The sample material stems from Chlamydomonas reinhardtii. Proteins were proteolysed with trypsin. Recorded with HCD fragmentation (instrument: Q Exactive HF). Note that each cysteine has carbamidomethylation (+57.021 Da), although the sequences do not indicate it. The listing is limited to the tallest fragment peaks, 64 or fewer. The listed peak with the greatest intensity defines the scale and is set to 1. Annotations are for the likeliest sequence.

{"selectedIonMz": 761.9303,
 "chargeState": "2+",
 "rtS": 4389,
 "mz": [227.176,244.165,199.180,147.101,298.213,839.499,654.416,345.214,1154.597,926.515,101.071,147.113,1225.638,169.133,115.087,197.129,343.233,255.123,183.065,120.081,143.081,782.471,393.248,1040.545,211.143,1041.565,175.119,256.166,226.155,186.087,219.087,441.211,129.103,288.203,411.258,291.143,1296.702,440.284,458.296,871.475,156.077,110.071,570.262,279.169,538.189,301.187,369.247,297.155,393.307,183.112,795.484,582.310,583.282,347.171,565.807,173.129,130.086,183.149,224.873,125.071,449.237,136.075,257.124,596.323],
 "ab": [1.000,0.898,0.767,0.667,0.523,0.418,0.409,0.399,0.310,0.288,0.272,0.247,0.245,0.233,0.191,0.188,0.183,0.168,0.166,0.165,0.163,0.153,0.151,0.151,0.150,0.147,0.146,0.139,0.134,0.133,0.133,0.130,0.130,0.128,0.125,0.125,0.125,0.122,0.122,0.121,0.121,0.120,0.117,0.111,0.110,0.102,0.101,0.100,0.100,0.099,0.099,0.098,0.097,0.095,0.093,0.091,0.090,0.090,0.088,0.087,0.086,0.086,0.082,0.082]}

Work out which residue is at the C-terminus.
Lysine (K).

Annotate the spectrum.
147.113 y1 +K, 244.165 y2 +P, 345.214 y3 +T, 458.296 y4 +L, 654.416 y6 +PV, 782.471 y8 +GA, 839.499 y9 +G, 926.515 y10 +S, 1154.597 y12 +NN, 1225.638 y13 +A, 1296.702 y14 +A, 227.176 b2 +LL, 298.213 b3 +A, 369.247 b4 +A, 129.103 y1-H2O, 130.086 y1-NH3, 226.155 y2-H2O, 440.284 y4-H2O, 199.180 a2, 115.087 internal AA-CO, 143.081 internal AA, 169.133 internal PV-CO, 186.087 internal AN, 197.129 internal PV, 256.166 internal LAA, 257.124 internal AAN, 411.258 internal PVLT

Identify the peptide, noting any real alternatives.
LLAANNSGGAPVLTPK
How sure: 90%
Runners-up: -

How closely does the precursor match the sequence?
Calculated m/z: 761.9330; error: -3.6 ppm.

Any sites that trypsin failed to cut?
Zero missed sites.

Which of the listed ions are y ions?
y1, y2, y3, y4, y6, y8, y9, y10, y12, y13 and y14.